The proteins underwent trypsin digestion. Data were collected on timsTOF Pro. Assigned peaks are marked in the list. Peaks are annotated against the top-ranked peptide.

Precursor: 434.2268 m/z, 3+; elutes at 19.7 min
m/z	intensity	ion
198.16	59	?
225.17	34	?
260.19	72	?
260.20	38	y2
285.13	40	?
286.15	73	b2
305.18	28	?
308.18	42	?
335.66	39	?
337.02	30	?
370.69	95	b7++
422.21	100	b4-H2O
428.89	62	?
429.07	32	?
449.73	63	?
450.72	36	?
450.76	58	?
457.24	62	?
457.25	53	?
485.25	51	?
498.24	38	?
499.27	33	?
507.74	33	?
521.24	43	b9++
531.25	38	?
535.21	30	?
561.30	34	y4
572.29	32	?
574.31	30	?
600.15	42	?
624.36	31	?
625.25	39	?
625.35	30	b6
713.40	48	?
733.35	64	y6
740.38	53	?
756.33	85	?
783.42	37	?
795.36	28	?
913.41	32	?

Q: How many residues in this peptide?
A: Number of residues: 11.

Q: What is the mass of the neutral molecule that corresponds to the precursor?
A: Take the m/z, subtract 1.00728, multiply what remains by 3, and you get 1299.659 Da.

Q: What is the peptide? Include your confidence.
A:
1. ERPGKGDWDLK (prob. 0.99)

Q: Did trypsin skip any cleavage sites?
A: Yes, 1; the enzyme did not cut after K5.

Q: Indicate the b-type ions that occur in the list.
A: b2, b6, b7 and b9.